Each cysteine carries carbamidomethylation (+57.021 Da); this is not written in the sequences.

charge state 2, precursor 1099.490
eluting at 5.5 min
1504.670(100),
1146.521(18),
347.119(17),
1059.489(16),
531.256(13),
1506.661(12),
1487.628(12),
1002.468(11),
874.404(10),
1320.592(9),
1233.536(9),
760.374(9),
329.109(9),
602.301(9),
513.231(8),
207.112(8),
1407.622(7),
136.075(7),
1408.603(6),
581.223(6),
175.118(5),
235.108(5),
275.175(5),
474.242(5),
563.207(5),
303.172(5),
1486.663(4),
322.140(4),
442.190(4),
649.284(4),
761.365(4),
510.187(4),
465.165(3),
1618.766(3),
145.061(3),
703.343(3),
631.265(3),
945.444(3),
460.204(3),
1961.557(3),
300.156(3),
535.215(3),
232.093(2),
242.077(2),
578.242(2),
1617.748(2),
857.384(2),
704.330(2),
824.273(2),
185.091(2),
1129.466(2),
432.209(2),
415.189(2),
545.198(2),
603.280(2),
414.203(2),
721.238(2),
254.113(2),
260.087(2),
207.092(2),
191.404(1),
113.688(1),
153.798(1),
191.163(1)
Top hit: AYSGSDLPSSSSGGANGTAGGGGGAR - almost certain
Modifications: none
Theoretical neutral mass: 2196.9632 Da
Explained intensity: 75%
Bonds covered: 19 of 25
Residues the ladder does not order: A1-Y2, G4-D6, G24-A25
Interpreted peaks: 136.08 -> immonium Y; 145.06 -> internal SG; 175.12 -> y1; 185.09 -> internal PS; 207.11 -> a2; 232.09 -> internal SGS; 235.11 -> b2; 242.08 -> internal GSD-H2O; 260.09 -> internal GSD; 303.17 -> y3; 322.14 -> b3; 347.12 -> internal SGSD; 474.24 -> y6; 531.26 -> y7; 563.21 -> b6-H2O; 581.22 -> b6; 602.30 -> y8; 703.34 -> y9; 760.37 -> y10; 857.38 -> y11-NH3; 874.40 -> y11; 945.44 -> y12; 1002.47 -> y13; 1059.49 -> y14; 1146.52 -> y15; 1233.54 -> y16; 1320.59 -> y17; 1407.62 -> y18; 1486.66 -> y19-H2O; 1487.63 -> y19-NH3; 1504.67 -> y19; 1617.75 -> y20

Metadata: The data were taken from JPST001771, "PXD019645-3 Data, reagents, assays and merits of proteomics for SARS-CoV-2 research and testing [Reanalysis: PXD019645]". The sample: material: cells. The digestion used trypsin. Analysis was carried out on Orbitrap Fusion Lumos.